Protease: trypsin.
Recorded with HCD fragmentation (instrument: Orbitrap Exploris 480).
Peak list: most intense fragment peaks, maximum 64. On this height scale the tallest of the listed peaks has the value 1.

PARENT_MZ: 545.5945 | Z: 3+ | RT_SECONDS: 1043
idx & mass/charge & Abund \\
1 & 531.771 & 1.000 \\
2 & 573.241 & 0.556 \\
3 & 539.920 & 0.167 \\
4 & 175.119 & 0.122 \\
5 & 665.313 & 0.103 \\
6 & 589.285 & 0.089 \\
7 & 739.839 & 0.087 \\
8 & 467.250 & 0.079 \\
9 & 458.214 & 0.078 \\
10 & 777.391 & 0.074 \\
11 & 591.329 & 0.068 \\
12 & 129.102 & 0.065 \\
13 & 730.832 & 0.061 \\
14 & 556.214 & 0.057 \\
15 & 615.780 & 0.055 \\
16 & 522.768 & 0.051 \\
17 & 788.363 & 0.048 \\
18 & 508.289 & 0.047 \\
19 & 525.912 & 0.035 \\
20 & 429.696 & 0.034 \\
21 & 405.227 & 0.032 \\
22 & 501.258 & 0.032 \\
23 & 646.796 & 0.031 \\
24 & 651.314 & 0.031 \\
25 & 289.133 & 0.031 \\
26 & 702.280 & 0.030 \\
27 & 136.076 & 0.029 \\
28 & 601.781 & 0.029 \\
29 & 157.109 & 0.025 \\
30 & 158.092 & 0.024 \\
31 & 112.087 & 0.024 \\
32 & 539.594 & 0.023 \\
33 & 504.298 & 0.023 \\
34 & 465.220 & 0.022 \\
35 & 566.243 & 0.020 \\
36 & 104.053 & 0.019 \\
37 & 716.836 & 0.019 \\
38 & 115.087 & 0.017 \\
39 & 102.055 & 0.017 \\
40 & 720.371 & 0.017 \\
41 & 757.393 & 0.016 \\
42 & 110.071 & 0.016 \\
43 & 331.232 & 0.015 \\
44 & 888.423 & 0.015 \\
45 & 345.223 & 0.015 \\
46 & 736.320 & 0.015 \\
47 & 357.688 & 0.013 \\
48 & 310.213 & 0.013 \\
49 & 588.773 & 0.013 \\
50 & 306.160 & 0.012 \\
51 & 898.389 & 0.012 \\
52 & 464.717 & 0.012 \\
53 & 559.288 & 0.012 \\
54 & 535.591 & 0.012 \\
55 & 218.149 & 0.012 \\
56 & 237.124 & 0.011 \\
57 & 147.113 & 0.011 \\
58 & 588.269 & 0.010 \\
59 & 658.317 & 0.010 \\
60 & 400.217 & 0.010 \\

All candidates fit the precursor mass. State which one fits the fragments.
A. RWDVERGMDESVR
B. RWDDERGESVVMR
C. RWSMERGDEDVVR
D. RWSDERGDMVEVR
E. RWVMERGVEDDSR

RWDDERGESVVMR, labeled B. Matches (b and y ions) = 7 for A, 20 for B, 4 for C, 4 for D and 4 for E.

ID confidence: confident, 99%
Assignments: y9 2+ = 531.771; b4 = 573.241; p-NH3 3+ = 539.920; y1 = 175.119; b11 2+ = 665.313; y10 2+ = 589.285; y12 2+ = 739.839; y8 2+ = 467.250; b3 = 458.214; y7 = 777.391; y5 = 591.329; b12 2+ = 730.832; b4-NH3 = 556.214; b10 2+ = 615.780; y9-H2O 2+ = 522.768; b6 2+ = 429.696; y3 = 405.227; y11 2+ = 646.796; y2-NH3 = 289.133; b5 = 702.280; y1-H2O = 157.109; y1-NH3 = 158.092; immonium R-NH3 = 112.087; p-H2O 3+ = 539.594; y4 = 504.298; b9 2+ = 566.243; immonium M = 104.053; immonium E = 102.055; y6 = 720.371; y2 = 306.160